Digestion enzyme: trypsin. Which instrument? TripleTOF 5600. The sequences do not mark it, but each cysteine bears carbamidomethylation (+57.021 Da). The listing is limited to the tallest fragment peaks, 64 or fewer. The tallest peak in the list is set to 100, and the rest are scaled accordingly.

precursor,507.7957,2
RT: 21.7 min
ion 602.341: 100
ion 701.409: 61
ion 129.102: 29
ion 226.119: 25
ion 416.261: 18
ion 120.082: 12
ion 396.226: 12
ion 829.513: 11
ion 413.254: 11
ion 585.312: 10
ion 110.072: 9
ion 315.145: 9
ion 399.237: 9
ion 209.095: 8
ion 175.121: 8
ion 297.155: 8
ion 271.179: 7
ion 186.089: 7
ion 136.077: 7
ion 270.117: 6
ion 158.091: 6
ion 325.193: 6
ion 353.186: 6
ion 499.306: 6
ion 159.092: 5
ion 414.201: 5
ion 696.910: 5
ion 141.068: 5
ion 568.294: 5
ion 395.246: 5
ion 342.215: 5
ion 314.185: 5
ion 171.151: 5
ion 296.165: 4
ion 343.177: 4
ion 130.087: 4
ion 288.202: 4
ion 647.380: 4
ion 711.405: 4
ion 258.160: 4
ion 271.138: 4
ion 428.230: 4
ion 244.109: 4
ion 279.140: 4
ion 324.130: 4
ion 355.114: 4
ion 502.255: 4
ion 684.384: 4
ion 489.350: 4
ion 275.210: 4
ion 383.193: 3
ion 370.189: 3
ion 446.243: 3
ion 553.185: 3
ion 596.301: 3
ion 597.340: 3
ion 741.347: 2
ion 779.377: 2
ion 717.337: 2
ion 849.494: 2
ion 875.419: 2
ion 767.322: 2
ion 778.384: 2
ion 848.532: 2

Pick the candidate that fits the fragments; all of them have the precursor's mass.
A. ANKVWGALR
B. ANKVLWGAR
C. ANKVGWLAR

ANKVWGALR, choice A. Matching b and y ions: 9 for A, 7 for B and 7 for C.

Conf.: very strong, 99%
Ion assignments: 175.121 y1; 288.202 y2; 416.261 y4; 602.341 y5; 701.409 y6; 829.513 y7; 186.089 b2; 314.185 b3; 413.254 b4; 271.179 y2-NH3; 342.215 y3-NH3; 399.237 y4-NH3; 585.312 y5-NH3; 684.384 y6-NH3; 297.155 b3-NH3; 395.246 b4-H2O; 396.226 b4-NH3; 158.091 a2; 244.109 internal WG; 343.177 internal VWG; 428.230 internal WGAL; 159.092 imm W